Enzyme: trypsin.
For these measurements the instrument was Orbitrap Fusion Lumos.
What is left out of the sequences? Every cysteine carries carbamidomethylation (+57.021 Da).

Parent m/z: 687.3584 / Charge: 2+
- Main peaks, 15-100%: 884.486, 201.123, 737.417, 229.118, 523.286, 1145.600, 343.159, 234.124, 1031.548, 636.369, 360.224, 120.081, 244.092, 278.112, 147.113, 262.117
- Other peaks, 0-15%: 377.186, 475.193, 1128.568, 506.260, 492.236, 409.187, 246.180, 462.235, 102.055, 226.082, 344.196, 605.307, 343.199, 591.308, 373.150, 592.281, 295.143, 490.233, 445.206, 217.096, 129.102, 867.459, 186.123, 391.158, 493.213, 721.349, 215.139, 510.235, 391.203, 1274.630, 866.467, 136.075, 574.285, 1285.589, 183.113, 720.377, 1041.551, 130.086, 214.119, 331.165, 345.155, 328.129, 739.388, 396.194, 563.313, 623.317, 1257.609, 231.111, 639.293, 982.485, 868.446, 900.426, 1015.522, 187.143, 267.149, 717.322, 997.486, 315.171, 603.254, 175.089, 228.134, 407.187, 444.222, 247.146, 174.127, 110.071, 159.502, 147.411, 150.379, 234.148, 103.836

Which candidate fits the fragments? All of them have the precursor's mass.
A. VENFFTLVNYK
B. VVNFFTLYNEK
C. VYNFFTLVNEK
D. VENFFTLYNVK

D
Matched b and y fragment ions: 11 for A, 2 for B, 3 for C and 13 for D.

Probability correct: 99%
Assigned peaks: {"y1": 147.113, "y2": 246.180, "y3": 360.224, "y4": 523.286, "y5": 636.369, "y6": 737.417, "y7": 884.486, "y8": 1031.548, "y9": 1145.600, "y10": 1274.630, "b2": 229.118, "b3": 343.159, "b4": 490.233, "y1-H2O": 129.102, "y1-NH3": 130.086, "y3-NH3": 343.199, "y4-NH3": 506.260, "y7-H2O": 866.467, "y7-NH3": 867.459, "y9-NH3": 1128.568, "y10-NH3": 1257.609, "a2": 201.123, "a4": 462.235, "internal NV-CO": 186.123, "internal TL-CO": 187.143, "internal NV": 214.119, "internal TL": 215.139, "internal EN-H2O": 226.082, "internal NF-CO": 234.124, "internal EN": 244.092, "internal NF": 262.117, "internal FF-CO": 267.149, "internal YN": 278.112, "internal FF": 295.143, "internal ENF-H2O": 373.150, "internal ENF": 391.158, "internal FFT": 396.194, "internal NFF": 409.187, "internal NFFT": 510.235, "immonium E": 102.055, "immonium F": 120.081, "immonium Y": 136.075}